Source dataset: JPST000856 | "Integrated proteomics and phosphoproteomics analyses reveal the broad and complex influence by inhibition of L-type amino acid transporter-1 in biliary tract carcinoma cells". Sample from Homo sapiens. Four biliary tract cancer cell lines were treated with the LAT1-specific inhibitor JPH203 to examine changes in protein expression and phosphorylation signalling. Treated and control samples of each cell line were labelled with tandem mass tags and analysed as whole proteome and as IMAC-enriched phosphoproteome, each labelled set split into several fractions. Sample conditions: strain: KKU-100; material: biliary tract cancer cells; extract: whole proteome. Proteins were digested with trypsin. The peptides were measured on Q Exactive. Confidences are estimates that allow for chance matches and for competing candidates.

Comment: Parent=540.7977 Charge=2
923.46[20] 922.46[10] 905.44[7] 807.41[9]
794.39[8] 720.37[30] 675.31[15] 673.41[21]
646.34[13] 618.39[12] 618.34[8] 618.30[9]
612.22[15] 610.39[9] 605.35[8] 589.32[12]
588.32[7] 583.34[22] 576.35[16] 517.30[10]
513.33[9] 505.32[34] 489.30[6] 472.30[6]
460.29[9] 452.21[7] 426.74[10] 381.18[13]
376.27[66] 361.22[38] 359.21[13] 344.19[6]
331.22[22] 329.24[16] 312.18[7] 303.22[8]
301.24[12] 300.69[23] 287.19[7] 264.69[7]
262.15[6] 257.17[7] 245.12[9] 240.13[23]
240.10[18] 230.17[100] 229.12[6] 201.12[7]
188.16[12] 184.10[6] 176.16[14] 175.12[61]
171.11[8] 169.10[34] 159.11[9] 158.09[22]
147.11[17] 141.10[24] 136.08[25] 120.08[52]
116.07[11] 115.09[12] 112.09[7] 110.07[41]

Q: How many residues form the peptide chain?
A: Residue count: 7.

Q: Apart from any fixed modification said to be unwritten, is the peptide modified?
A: Yes, it is modified: a TMT 6/10/11-plex tag on the N-terminus.

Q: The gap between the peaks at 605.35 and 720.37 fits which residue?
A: The distance between the peaks is 115.02, which fits the residue mass of aspartate (D), 115.03.

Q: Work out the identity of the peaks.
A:
| m/z | ion |
|---|---|
| 230.17 | tag ion |
| 175.12 | y(1) |
| 120.08 | Imm-F |
| 361.22 | y(3) |
| 720.37 | b(4) |
| 158.09 | y(1)-NH3 |
| 329.24 | b(1) |
| 301.24 | a(1) |
| 807.41 | b(5) |
| 605.35 | b(3) |
| 112.09 | Imm-R-NH3 |
| 344.19 | y(3)-NH3 |

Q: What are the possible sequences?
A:
1) (+229.16)-VFEDSVR | very likely

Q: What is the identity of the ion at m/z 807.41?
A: Identity of m/z 807.41: b(5) - the first 5 residues (VFEDS), charge 1+.